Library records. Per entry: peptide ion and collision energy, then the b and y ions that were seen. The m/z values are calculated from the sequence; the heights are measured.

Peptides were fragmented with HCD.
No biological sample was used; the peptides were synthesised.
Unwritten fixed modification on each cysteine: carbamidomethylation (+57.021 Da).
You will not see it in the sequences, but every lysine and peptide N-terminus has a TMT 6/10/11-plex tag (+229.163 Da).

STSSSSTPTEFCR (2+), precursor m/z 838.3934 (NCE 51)
[
175.119;100 (y1)
317.202;71 (b1)
335.150;18 (y2)
418.250;37 (b2)
482.218;29 (y3)
505.282;45 (b3)
592.314;43 (b4)
611.261;4 (y4)
679.346;43 (b5)
712.308;4 (y5)
766.378;29 (b6)
809.361;9 (y6)
867.426;10 (b7)
]

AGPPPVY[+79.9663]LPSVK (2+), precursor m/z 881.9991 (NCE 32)
[
301.207;62 (b1)
358.229;100 (b2)
376.276;82 (y1)
455.282;36 (b3)
475.344;31 (y2)
552.334;3 (b4)
562.376;5 (y3)
606.336;6 (y8++)
654.862;34 (y9++)
659.429;83 (y4)
703.388;63 (y10++)
731.899;14 (y11++)
748.456;13 (b6)
772.513;21 (y5)
991.485;15 (b7)
1015.543;11 (y6)
1104.569;26 (b8)
1211.664;18 (y8)
1288.654;4 (b10)
1308.717;23 (y9)
1387.722;5 (b11)
1405.769;24 (y10)
1462.791;17 (y11)
]

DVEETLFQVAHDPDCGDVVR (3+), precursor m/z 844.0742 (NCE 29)
[
175.119;9 (y1)
274.187;2 (y2)
345.197;3 (b1)
373.256;13 (y3)
444.266;3 (b2)
545.304;2 (y5)
573.308;5 (b3)
585.254;19 (y10++)
620.772;9 (y11++)
670.307;5 (y12++)
702.351;9 (b4)
705.335;24 (y6)
734.336;2 (y13++)
749.891;7 (b11++)
803.398;24 (b5)
807.404;39 (b12++)
820.362;2 (y7)
913.444;7 (b14++)
916.482;45 (b6)
917.415;100 (y8)
979.457;1 (y17++)
993.459;1 (b15++)
1032.442;28 (y9)
1063.551;23 (b7)
1079.483;10 (b17++)
1093.513;1 (y19++)
1129.018;3 (b18++)
1169.500;25 (y10)
1178.552;3 (b19++)
1191.609;20 (b8)
1240.537;22 (y11)
1290.678;13 (b9)
1339.606;8 (y12)
1361.715;18 (b10)
1467.665;2 (y13)
1614.733;1 (y14)
]

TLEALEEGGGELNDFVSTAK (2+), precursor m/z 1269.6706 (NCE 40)
[
331.218;48 (b1)
376.276;48 (y1)
444.302;34 (b2)
447.313;32 (y2)
548.361;26 (y3)
573.345;100 (b3)
635.393;58 (y4)
644.382;90 (b4)
734.461;19 (y5)
757.466;50 (b5)
881.529;30 (y6)
886.508;52 (b6)
996.556;10 (y7)
1015.551;30 (b7)
1072.572;12 (b8)
1110.599;11 (y8)
1129.594;10 (b9)
1186.615;10 (b10)
1223.683;7 (y9)
1315.658;19 (b11)
1352.726;2 (y10)
1409.747;3 (y11)
1428.742;5 (b12)
1466.769;3 (y12)
1523.790;8 (y13)
1652.833;4 (y14)
1657.812;10 (b14)
1781.875;3 (y15)
1804.880;2 (b15)
1903.949;1 (b16)
]

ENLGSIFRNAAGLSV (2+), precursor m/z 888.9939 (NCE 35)
[
118.086;5 (y1)
205.118;41 (y2)
359.213;82 (b1)
473.256;68 (b2)
573.827;27 (b8++)
586.340;32 (b3)
630.849;18 (b9++)
631.341;9 (y7)
643.361;18 (b4)
652.870;5 (y13++)
666.367;18 (b10++)
701.886;27 (b11++)
730.393;100 (b5)
786.938;59 (b13++)
787.442;36 (y8)
830.454;45 (b14++)
843.477;45 (b6)
934.510;9 (y9)
990.546;14 (b7)
1047.595;5 (y10)
1134.627;9 (y11)
1191.648;32 (y12)
1304.732;14 (y13)
1418.775;27 (y14)
]